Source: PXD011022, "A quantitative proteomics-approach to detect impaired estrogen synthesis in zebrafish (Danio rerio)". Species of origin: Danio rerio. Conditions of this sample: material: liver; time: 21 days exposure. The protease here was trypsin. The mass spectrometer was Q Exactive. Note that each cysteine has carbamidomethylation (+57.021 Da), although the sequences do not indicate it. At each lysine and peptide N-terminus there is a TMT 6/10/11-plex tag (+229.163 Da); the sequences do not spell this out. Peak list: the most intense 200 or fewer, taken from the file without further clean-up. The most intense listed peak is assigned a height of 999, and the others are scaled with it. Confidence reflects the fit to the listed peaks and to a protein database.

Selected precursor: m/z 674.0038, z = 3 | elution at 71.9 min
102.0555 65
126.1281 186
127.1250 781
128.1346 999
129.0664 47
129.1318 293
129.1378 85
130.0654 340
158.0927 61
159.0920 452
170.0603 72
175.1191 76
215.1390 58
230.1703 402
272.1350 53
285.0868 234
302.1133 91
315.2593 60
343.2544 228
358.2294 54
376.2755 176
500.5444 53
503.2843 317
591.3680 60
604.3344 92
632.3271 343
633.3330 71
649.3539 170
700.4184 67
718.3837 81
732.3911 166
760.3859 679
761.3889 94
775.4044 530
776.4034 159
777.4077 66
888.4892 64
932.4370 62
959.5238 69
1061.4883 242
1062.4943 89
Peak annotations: 128.1346 is reporter, 127.1250 is reporter, 760.3859 is b4, 775.4044 is y7, 159.0920 is imm(W), 230.1703 is cleaved tag, 632.3271 is b3, 503.2843 is b2, 129.1318 is reporter, 1061.4883 is b6, 343.2544 is b1, 126.1281 is reporter, 732.3911 is a4, 776.4034 is y7 isotope, 761.3889 is b4 isotope, 604.3344 is a3, 302.1133 is int WD, 1062.4943 is b6 isotope, 129.1378 is reporter, 718.3837 is y6, 175.1191 is y1, 633.3330 is b3 isotope, 959.5238 is y9, 777.4077 is y7 2nd isotope, 102.0555 is imm(E), 888.4892 is y8, 158.0927 is y1-NH3, 315.2593 is a1, 215.1390 is int LT, 272.1350 is y2-NH3
Putative peptide: ICEQWDALGSLTQNR
How sure: 0.99
PTMs: only the fixed ones; Elemental formula: C83[13C]4H139N24[15N]O28S; Source protein: Alpha-actinin-4 isoform X2 (actn4, A0A8M9QL95); Taxon: Danio rerio; Precursor neutral mass: 2018.990 Da; Order not shown by the fragments: W5-D6, S10-N14